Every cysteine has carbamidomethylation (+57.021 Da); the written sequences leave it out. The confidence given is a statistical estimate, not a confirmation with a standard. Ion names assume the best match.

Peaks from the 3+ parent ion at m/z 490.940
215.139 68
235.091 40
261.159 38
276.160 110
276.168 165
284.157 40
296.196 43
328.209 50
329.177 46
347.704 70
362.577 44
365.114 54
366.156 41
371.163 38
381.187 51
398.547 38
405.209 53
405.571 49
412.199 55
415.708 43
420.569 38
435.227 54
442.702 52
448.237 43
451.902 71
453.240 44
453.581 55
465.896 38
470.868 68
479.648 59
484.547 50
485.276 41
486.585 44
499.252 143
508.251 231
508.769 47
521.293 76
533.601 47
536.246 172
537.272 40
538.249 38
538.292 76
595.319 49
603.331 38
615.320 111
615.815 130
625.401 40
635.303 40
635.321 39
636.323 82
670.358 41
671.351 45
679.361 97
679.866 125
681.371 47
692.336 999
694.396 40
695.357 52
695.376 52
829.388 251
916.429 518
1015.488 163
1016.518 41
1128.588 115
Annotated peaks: internal TL = 215.139, y2 = 276.168, internal VSHG = 381.187, y3 = 405.209, precursor-NH3+++ = 485.276, y9-H2O++ = 499.252, y9++ = 508.251, y4 = 536.246, y11++ = 615.320, b6-NH3 = 625.401, y5 = 635.321, y12-H2O++ = 670.358, y12++ = 679.361, y12++ iso1 = 679.866, y6 = 692.336, y7 = 829.388, y8 = 916.429, y9 = 1015.488, y10 = 1128.588
Ranked matches: {"LKTLVSHGVMETR": "very strong"}
Mods: none | Molecular formula: C63H111N19O19S | Explained intensity: 59% | Backbone bonds with an ion: 11 of 12 | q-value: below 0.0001 | Precursor neutral mass: 1469.798 Da | Order not fixed by the main ion series: T12-R13

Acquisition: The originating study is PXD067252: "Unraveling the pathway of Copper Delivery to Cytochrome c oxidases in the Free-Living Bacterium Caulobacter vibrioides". Source organism: Caulobacter vibrioides NA1000. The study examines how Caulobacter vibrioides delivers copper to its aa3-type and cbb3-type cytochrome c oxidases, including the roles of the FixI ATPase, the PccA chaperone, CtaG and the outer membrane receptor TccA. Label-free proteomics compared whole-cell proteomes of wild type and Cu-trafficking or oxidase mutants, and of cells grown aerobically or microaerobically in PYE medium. Sample conditions: strain: NA1000; material: whole cells. Cleavage enzyme: trypsin. The instrument in this experiment was timsTOF Pro.